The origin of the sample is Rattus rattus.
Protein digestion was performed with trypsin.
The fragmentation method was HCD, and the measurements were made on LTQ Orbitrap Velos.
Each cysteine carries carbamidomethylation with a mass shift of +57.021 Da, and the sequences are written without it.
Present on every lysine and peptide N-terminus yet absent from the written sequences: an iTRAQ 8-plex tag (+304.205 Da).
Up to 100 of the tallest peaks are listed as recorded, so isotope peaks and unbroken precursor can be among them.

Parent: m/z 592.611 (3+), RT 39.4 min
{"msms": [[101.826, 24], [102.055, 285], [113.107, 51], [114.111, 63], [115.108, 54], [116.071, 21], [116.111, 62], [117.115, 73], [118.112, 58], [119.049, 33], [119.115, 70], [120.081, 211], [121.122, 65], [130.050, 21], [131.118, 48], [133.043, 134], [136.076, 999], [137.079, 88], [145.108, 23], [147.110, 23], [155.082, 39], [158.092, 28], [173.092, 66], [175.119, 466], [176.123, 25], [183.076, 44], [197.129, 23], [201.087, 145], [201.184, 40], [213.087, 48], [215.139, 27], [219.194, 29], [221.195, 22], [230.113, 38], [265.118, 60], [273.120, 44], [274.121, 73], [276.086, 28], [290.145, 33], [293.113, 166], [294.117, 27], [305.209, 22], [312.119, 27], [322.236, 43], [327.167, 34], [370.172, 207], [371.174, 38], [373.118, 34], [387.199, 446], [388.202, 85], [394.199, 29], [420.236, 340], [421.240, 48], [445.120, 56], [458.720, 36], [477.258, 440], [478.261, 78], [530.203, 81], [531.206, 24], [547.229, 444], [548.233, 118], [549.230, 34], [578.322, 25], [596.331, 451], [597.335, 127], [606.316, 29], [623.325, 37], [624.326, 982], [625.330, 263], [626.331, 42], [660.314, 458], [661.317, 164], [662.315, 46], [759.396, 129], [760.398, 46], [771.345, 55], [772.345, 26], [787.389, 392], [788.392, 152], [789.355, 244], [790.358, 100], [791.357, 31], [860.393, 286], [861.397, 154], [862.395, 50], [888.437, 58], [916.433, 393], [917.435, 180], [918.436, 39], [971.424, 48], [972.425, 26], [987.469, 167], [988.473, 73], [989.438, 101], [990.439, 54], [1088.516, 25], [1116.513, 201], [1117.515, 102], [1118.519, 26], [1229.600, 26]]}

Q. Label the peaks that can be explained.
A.
m/z 175.119: y1
m/z 290.145: y2
m/z 387.199: y3
m/z 547.229: y4
m/z 274.121: y4^2
m/z 660.314: y5
m/z 789.355: y6
m/z 860.393: y7
m/z 989.438: y8
m/z 420.236: b1
m/z 477.258: b2
m/z 624.326: b3
m/z 787.389: b4
m/z 916.433: b5
m/z 987.469: b6
m/z 1116.513: b7
m/z 1229.600: b8
m/z 158.092: y1-NH3
m/z 273.120: y2-NH3
m/z 370.172: y3-NH3
m/z 530.203: y4-NH3
m/z 771.345: y6-H2O
m/z 971.424: y8-H2O
m/z 606.316: b3-H2O
m/z 596.331: a3
m/z 759.396: a4
m/z 888.437: a5
m/z 1088.516: a7
m/z 173.092: int(EA-CO)
m/z 183.076: int(EA-H2O)
m/z 201.087: int(EA)
m/z 213.087: int(PD)
m/z 265.118: int(YE-CO)
m/z 293.113: int(YE)
m/z 371.174: int(LCP)
m/z 373.118: int(CPD)
m/z 102.055: E immonium
m/z 133.043: C(cam) immonium
m/z 136.076: Y immonium
m/z 305.209: intact tag
m/z 113.107: reporter ion
m/z 114.111: reporter ion
m/z 115.108: reporter ion
m/z 116.111: reporter ion
m/z 117.115: reporter ion
m/z 118.112: reporter ion
m/z 119.115: reporter ion
m/z 121.122: reporter ion
m/z 137.079: Y immonium M+1
m/z 176.123: y1 M+1
m/z 294.117: int(YE) M+1
m/z 388.202: y3 M+1
m/z 421.240: b1 M+1
m/z 478.261: b2 M+1
m/z 531.206: y4-NH3 M+1
m/z 548.233: y4 M+1
m/z 549.230: y4 M+2
m/z 597.335: a3 M+1
m/z 625.330: b3 M+1
m/z 626.331: b3 M+2
m/z 661.317: y5 M+1
m/z 662.315: y5 M+2
m/z 760.398: a4 M+1
m/z 772.345: y6-H2O M+1
m/z 788.392: b4 M+1
m/z 790.358: y6 M+1
m/z 791.357: y6 M+2
m/z 861.397: y7 M+1
m/z 862.395: y7 M+2
m/z 917.435: b5 M+1
m/z 918.436: b5 M+2
m/z 972.425: y8-H2O M+1
m/z 988.473: b6 M+1
m/z 990.439: y8 M+1
m/z 1117.515: b7 M+1
m/z 1118.519: b7 M+2

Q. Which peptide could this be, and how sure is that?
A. DGFYEAELCPDR (99%)

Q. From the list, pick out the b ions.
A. b1, b2, b3, b4, b5, b6, b7 and b8.

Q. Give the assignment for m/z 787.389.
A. The peak at m/z 787.389 is assigned to b4, which represents the first 4 residues (DGFY), charge 1+.

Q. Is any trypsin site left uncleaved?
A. No missed sites.

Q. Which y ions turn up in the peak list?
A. y1, y2, y3, y4, y5, y6, y7 and y8.